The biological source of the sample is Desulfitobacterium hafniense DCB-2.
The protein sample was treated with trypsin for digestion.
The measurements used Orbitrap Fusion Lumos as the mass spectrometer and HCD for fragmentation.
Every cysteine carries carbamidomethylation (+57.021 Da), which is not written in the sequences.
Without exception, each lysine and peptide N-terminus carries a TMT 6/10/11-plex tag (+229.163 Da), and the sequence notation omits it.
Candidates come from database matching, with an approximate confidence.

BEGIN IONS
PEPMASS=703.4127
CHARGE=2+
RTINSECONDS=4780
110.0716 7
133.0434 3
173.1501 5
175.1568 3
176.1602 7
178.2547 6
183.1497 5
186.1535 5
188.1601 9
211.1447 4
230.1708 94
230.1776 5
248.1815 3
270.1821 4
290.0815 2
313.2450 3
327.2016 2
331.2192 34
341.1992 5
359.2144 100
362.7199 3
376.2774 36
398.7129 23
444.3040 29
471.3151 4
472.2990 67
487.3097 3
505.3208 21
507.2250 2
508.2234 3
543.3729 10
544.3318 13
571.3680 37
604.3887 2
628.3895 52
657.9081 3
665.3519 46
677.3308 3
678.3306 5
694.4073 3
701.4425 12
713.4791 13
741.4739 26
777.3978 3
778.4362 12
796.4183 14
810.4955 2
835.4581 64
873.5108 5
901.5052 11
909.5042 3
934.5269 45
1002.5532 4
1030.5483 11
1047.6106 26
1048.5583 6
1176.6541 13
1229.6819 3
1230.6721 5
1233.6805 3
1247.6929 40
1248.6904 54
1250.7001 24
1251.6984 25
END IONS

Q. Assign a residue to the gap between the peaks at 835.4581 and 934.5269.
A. Subtraction gives 99.0688, which matches the residue mass of valine (V) (99.0684).

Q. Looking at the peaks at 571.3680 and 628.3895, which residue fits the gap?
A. gap=57.0215; residue=glycine (G); residue mass=57.0215

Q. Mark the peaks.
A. 376.2774 y1 +K, 505.3208 y2 +E, 665.3519 y3 +C, 778.4362 y4 +I, 835.4581 y5 +G, 934.5269 y6 +V, 1047.6106 y7 +I, 359.2144 b1 +E, 472.2990 b2 +I, 571.3680 b3 +V, 628.3895 b4 +G, 741.4739 b5 +I, 901.5052 b6 +C, 1030.5483 b7 +E, 487.3097 y2-H2O, 331.2192 a1, 444.3040 a2, 543.3729 a3, 713.4791 a5, 873.5108 a6, 1002.5532 a7, 694.4073 precursor-H2O^2, 270.1821 int(IVG), 290.0815 int(CE), 133.0434 imm. C(cam), 230.1708 cleaved tag

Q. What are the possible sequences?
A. EIVGICEK (99%)

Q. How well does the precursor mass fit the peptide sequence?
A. Using the theoretical m/z of 703.4099, one obtains an error of +4.0 ppm.

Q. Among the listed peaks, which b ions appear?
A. b1, b2, b3, b4, b5, b6 and b7.